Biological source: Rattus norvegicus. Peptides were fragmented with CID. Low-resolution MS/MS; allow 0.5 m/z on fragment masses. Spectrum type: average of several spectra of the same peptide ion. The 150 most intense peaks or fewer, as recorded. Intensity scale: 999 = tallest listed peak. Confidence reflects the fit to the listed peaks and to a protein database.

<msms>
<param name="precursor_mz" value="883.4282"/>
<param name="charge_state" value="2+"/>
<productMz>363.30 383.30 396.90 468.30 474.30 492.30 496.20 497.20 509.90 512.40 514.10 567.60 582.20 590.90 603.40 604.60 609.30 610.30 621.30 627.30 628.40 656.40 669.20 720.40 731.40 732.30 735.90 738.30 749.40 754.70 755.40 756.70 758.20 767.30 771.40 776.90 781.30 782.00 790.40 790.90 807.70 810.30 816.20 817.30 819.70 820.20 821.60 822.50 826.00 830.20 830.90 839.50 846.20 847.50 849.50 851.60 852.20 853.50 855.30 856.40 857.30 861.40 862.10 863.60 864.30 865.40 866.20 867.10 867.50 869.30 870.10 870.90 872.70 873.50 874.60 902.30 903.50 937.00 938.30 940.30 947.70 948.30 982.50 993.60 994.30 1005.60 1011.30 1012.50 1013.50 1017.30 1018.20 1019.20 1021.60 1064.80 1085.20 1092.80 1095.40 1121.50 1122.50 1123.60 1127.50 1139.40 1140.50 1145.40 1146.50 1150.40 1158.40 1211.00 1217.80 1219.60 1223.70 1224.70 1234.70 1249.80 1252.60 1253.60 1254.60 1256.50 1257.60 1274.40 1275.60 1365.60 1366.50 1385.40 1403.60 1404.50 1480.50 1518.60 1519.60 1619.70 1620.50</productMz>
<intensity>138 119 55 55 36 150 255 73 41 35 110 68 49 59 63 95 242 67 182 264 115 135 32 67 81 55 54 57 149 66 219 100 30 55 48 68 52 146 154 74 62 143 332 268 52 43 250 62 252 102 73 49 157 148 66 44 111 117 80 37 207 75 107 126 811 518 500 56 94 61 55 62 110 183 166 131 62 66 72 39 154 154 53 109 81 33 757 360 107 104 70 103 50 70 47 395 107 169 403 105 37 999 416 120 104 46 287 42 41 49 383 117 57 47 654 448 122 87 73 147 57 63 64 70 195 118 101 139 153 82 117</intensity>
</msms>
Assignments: 492.30 y4, 621.30 y5, 749.40 y6, 864.30 y7, 1011.30 y8, 1139.40 y9, 1252.60 y10, 1365.60 y11, 1480.50 y12, 790.40 y13++, 514.10 b5, 627.30 b6, 755.40 b7, 902.30 b8, 1145.40 b10, 1403.60 b12, 1518.60 b13, 1619.70 b14, 994.30 y8-NH3, 496.20 b5-H2O, 609.30 b6-H2O, 738.30 b7-NH3, 1127.50 b10-H2O, 1256.50 b11-H2O, 497.20 b5-H2O 13C, 628.40 b6 13C, 865.40 y7 13C, 1140.50 y9 13C, 1146.50 b10 13C, 1253.60 y10 13C, 1366.50 y11 13C, 1404.50 b12 13C, 1519.60 b13 13C
Proposed peptide: SVVDLIQFDQEEDTK
P(correct): 0.99
Calculated monoisotopic mass: 1764.8418 Da | Intensity explained: 43% | Cleavages seen: 13 of 14 | Order not shown by the fragments: S1-V2